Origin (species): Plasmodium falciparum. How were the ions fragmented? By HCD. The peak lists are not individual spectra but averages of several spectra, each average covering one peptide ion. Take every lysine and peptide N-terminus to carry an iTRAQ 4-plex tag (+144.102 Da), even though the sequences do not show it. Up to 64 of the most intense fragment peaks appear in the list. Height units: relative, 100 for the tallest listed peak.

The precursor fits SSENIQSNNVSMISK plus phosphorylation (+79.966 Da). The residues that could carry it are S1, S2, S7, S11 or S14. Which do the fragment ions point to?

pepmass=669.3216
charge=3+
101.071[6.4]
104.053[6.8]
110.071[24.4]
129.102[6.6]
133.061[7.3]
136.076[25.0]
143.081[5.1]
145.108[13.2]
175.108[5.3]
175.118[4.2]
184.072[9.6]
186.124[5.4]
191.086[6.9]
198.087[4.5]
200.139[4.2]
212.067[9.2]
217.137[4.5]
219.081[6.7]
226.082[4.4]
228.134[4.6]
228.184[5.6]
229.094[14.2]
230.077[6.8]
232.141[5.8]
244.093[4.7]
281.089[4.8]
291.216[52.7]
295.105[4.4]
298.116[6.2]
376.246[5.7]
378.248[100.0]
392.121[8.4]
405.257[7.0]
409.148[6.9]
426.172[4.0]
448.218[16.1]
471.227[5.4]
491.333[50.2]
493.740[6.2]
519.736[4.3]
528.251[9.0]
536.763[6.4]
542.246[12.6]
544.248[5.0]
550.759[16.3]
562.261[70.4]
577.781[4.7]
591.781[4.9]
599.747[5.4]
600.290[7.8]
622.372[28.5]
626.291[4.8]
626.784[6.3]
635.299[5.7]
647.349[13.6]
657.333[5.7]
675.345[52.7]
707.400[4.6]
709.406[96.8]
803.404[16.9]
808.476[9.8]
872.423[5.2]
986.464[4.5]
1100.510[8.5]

Site = S7; peptide = SSENIQS[Phospho]NNVSMISK. The ion evidence from y5 at 709.406 and y6 at 808.476 matches a modified S7 and not a modification on S11. Ion(s) b4 at 562.261, b5 at 675.345 and b6 at 803.404: match for S7, no match for S2. Placement on S7 fits b4 at 562.261, b5 at 675.345 and b6 at 803.404; placement on S1 does not.

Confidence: 99%
Identified fragments:
- y1, 291.216
- y2, 378.248
- y3, 491.333
- y4, 622.372
- y5, 709.406
- y6, 808.476
- b1, 232.141
- b3, 448.218
- b4, 562.261
- b5, 675.345
- b6, 803.404
- b4-H2O, 544.248
- b5-H2O, 657.333
- b7-H3PO4, 872.423
- b8-H3PO4, 986.464
- b9-H3PO4, 1100.510
- a5, 647.349
- int SM-CO, 191.086
- int NI-CO, 200.139
- int SM, 219.081
- int EN-H2O, 226.082
- int NI, 228.134
- int NN, 229.094
- int EN, 244.093
- int IQS[Phospho], 409.148
- imm. Q, 101.071
- imm. M, 104.053
- tag ion, 145.108